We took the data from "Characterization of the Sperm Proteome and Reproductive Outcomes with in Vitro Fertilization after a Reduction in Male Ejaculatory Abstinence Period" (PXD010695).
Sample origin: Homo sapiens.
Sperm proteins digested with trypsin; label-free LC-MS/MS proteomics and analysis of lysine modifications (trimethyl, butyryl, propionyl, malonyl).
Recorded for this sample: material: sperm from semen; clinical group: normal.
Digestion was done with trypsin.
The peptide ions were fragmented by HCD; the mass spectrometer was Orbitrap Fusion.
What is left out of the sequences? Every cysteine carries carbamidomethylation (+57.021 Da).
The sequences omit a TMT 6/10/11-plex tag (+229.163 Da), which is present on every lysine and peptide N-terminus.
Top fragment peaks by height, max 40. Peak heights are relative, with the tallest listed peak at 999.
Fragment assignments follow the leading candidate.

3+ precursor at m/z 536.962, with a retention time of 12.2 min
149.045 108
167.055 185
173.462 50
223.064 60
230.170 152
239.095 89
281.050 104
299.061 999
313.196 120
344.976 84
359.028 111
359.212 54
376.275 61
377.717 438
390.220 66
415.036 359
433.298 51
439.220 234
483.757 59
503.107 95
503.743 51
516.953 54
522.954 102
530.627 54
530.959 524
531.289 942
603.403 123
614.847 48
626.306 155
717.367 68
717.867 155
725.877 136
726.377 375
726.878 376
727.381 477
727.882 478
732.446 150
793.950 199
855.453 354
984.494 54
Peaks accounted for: 230.170 is intact tag | 359.212 is b1 | 376.275 is y1 | 377.717 is y5++ | 433.298 is y2 | 483.757 is y7++ | 503.743 is b6++ | 530.959 is precursor-H2O+++ | 531.289 is precursor-NH3+++ | 603.403 is y4 | 855.453 is b5
Putative IDs: {"ERQPDEAVGK with a sodium ion in place of a proton (+21.982 Da) (unlocalised)": "very likely"}
Taxon: Homo sapiens; Neutral mass: 1607.864 Da